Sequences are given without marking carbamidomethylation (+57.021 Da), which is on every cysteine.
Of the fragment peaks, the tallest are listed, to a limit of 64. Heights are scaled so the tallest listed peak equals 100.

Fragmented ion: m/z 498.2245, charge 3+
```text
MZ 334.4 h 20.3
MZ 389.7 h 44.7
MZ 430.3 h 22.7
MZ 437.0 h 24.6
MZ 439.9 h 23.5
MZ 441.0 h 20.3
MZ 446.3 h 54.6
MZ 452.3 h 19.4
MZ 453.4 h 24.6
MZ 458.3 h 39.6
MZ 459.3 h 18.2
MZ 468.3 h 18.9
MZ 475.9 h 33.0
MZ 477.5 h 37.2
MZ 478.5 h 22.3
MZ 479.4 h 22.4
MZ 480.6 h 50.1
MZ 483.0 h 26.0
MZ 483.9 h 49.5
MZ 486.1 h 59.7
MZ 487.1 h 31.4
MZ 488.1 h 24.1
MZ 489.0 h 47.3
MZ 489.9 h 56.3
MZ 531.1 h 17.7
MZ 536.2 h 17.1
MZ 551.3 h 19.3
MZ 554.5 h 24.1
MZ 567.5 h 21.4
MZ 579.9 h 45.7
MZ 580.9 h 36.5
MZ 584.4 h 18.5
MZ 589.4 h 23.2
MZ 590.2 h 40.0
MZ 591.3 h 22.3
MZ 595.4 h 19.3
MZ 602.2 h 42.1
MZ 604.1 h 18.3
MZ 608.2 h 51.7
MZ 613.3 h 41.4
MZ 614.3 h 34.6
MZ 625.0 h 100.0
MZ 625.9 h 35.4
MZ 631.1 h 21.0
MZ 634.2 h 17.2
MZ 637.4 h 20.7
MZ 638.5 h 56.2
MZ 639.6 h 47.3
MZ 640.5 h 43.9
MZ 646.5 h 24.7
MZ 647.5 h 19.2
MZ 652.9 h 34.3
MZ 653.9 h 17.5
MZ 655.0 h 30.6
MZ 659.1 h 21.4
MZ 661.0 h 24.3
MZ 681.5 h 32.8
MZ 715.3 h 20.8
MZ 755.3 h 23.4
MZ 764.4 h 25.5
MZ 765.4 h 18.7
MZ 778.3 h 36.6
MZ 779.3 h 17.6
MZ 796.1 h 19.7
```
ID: GMDQGLLGMCPGEK
Chance of being right: 99%
Modifications: only the fixed ones; Formula: C60H101N17O21S3; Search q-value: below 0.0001; Source protein: Peptidyl-prolyl cis-trans isomerase FKBP10 (Fkbp10, Q61576); Organism: Mus musculus
Identified fragments:
389.7  y7²⁺
430.3  y4
446.3  y8²⁺
452.3  b9²⁺
489.0  b5
590.2  y5
595.4  y11²⁺
602.2  b6
652.9  y12²⁺
715.3  b7
778.3  y7
779.3  y7+i

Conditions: The biological material was derived from Mus musculus. Sample conditions: material: pulmonary artery smooth muscle cells; treatment: hypoxia. Digest: trypsin. Spectra were acquired on Orbitrap Fusion ETD. Fragment m/z values are accurate only to about 0.5.